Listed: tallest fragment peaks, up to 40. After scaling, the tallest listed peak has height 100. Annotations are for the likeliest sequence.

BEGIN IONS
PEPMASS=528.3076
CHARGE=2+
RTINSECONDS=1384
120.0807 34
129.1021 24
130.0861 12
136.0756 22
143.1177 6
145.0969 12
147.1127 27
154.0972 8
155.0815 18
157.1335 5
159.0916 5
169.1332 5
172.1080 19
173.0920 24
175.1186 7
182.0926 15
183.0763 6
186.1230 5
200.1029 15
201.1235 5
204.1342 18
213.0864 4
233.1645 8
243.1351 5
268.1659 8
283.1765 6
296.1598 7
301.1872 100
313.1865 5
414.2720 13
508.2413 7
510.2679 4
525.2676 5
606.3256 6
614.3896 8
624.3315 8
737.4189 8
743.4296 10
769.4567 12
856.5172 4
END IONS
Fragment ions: 129.1021 [y1-H2O], 130.0861 [y1-NH3], 147.1127 [y1], 155.0815 [int(PG)], 172.1080 [a2], 182.0926 [b2-H2O], 183.0763 [b2-NH3], 186.1230 [y2-H2O], 200.1029 [b2], 201.1235 [int(TV)], 204.1342 [y2], 243.1351 [int(IE)], 268.1659 [int(LPG)], 283.1765 [y3-H2O], 296.1598 [b3-NH3], 301.1872 [y3], 313.1865 [b3], 414.2720 [y4], 525.2676 [b5-H2O], 614.3896 [y6], 624.3315 [b6-H2O], 737.4189 [b7-H2O], 743.4296 [y7], 856.5172 [y8]
Proposed peptides:
#1 QAIETVLPGK	0.99
Mods: none
Molecular formula: C47H82N12O15
Theoretical neutral mass: 1054.6023 Da
Precursor mass error: -1.5 ppm
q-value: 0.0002
Source protein: alpha-glucosidase (SI, A0A8V0X7U5)
Organism: Gallus gallus
Order not fixed by the main ion series: Q1-A2, T5-V6

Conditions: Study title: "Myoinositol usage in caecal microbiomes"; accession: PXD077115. The material is from Gallus gallus. Conditions of this sample: material: enrichment culture cell pellet from caecal digesta; treatment: 13C-labelled myo-inositol, 1 mM; dose: 1 mM; time: 8 hour incubation; medium: anaerobic minimal medium, 39 °C. The proteins were cleaved with trypsin. Setup: Q Exactive HF, HCD.